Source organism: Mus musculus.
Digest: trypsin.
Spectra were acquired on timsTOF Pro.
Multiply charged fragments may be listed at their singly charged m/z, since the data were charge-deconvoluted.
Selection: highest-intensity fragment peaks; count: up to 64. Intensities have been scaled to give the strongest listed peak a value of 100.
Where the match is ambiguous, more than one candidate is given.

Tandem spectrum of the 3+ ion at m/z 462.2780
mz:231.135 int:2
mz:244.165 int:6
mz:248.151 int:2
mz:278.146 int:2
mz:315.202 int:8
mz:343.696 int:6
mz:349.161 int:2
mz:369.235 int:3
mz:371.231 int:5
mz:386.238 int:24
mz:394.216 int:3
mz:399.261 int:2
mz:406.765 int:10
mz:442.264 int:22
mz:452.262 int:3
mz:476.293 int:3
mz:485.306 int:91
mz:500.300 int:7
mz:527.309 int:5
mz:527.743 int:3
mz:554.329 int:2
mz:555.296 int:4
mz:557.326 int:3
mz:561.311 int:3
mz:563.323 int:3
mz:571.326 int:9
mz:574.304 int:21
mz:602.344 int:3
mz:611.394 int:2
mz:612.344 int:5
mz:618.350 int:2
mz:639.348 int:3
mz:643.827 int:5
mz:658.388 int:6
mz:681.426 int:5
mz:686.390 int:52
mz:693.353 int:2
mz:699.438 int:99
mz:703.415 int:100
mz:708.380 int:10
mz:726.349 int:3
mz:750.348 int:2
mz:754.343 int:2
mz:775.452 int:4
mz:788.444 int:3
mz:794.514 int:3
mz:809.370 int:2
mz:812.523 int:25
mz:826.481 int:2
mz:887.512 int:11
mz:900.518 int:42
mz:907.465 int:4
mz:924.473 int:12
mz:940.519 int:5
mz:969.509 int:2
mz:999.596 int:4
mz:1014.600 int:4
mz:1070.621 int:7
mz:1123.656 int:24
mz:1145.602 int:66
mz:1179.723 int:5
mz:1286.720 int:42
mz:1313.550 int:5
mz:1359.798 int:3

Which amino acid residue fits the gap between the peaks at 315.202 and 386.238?
With a residue mass of 71.037, alanine (A) matches the gap of 71.036.

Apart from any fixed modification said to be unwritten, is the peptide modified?
Yes; hydroxyisobutyrylation on K7.

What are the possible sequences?
KEIAMIK(hib)VAAPK (0.90)

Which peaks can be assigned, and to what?
244.165 (y2), 315.202 (y3), 343.696 (b6(2+)), 371.231 (b3), 386.238 (y4), 406.765 (y7(2+)), 442.264 (b4), 485.306 (y5), 500.300 (b8(2+)), 527.309 (b9-17(2+)), 555.296 (b5-18), 571.326 (b10(2+)), 686.390 (b6), 699.438 (y6), 812.523 (y7), 900.518 (b7), 999.596 (b8), 1014.600 (y9), 1070.621 (b9), 1123.656 (b10-18)

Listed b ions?
b3, b4, b6, b7, b8, b9 and b10.

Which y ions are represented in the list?
y2, y3, y4, y5, y6, y7 and y9.

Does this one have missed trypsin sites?
1 altogether: after K1.

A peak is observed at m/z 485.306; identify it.
Identity of m/z 485.306: y5 - the last 5 residues (VAAPK), charge 1+.